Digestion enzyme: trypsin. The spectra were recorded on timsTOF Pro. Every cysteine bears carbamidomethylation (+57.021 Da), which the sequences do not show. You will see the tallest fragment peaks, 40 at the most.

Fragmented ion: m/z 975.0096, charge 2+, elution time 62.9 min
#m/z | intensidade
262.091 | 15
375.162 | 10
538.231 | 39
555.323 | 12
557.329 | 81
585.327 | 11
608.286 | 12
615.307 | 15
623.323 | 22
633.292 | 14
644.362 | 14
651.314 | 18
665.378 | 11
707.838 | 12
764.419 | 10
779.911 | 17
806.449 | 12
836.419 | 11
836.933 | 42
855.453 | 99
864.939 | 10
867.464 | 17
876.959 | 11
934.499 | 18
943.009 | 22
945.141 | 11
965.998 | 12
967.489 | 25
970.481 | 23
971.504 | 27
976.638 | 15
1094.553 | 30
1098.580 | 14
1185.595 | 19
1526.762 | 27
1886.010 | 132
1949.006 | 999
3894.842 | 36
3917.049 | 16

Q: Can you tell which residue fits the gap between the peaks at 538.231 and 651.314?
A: Measured gap 113.083 versus residue mass 113.084: a match to leucine or isoleucine (L/I).

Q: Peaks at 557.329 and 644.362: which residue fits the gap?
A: For a gap of 87.033, the match is serine (S), with residue mass 87.032.

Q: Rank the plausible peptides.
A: {"YLNM(ox)LLSKDPNSPEALK": "99%"}

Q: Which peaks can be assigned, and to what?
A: 538.231 is b4; 557.329 is y5; 623.323 is a5; 644.362 is y6; 651.314 is b5; 779.911 is y14 2+; 836.933 is y15 2+; 855.453 is y8; 943.009 is parent-CH4SO 2+; 965.998 is parent-H2O 2+; 970.481 is y9; 1094.553 is b9; 1098.580 is y10; 1185.595 is y11; 1949.006 is parent

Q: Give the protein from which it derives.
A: Mitochondrial fission 1 protein (fis1, Q9USZ8), residues 100 to 116.

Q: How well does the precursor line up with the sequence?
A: Compared with the calculated m/z (975.0061), the error amounts to +3.6 ppm.

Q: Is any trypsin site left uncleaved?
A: 1, C-terminal to K8.